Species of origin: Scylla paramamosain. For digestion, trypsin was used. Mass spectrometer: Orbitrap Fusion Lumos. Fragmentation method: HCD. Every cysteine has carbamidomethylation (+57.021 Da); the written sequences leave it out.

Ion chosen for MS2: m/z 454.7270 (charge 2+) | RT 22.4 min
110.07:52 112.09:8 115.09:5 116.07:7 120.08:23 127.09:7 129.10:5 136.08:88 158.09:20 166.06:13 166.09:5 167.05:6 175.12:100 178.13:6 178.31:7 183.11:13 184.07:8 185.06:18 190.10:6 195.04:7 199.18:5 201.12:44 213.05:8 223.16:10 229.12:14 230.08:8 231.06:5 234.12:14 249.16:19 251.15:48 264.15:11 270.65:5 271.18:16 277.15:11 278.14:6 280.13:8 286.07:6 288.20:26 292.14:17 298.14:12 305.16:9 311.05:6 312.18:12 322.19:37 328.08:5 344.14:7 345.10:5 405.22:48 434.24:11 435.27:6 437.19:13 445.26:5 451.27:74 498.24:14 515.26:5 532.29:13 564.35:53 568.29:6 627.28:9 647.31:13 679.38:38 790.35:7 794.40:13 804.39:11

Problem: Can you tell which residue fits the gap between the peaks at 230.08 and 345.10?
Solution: Peak-to-peak difference 115.02; matches aspartate (D), residue mass 115.03.

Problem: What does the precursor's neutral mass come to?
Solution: Evaluating 2 × (m/z − 1.00728) gives 907.439 Da.

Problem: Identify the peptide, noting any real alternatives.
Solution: {"NDDIYLR": "high, 99%"}

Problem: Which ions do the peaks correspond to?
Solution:
- y1, 175.12
- imm. Y, 136.08
- y3, 451.27
- y4, 564.35
- int(DI-CO), 201.12
- y5, 679.38
- y2, 288.20
- y1-NH3, 158.09
- int(IY-CO), 249.16
- y2-NH3, 271.18
- int(DI), 229.12
- y6, 794.40
- y3-NH3, 434.24
- int(IY), 277.15
- b2-NH3, 213.05
- b2, 230.08
- imm. R-NH3, 112.09
- int(DDI), 344.14
- int(DD), 231.06
- b3, 345.10
- b3-NH3, 328.08

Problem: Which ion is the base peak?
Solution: The signal at m/z 175.12 corresponds to y1, namely the last residue (R), charge 1+.

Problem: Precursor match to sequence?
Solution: Calc. m/z 454.7272, error -0.5 ppm.